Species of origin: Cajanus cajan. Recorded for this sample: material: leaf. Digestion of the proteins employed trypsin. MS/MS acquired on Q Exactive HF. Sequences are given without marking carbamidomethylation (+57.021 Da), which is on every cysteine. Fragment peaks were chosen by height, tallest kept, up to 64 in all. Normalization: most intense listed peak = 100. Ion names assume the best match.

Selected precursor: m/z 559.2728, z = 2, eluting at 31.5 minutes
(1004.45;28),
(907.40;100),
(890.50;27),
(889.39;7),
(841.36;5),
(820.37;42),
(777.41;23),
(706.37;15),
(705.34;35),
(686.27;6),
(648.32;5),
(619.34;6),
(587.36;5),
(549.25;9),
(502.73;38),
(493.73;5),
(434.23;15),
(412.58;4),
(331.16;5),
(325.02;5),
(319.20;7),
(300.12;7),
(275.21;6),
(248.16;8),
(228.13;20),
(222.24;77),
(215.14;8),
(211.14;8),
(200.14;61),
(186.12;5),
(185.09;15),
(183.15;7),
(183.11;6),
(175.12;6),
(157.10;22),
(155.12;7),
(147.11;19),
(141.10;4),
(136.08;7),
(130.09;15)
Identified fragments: 130.09 y1-NH3 | 147.11 y1 | 157.10 internal GV | 183.15 a2 | 185.09 internal PS | 211.14 b2 | 248.16 y2 | 300.12 internal PSD | 319.20 y3 | 434.23 y4 | 493.73 y10-H2O²⁺ | 502.73 y10²⁺ | 549.25 y5 | 648.32 y6 | 705.34 y7 | 820.37 y8 | 889.39 y9-H2O | 907.40 y9 | 1004.45 y10
Suggested sequence: IPSDGVDDATK
How sure: 0.99
Modified residues: none
Calculated monoisotopic mass: 1116.5299 Da
Precursor mass error: +1.0 ppm
Share of listed intensity explained: 56%
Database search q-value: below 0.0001
Organism: Cajanus cajan
Precursor neutral mass: 1116.531 Da
Likely co-fragmented peptide: NILASASADKK (2+), giving 228.13 b2 | 275.21 y2 | 619.34 y6 | 706.37 y7 | 777.41 y8 | 890.50 y9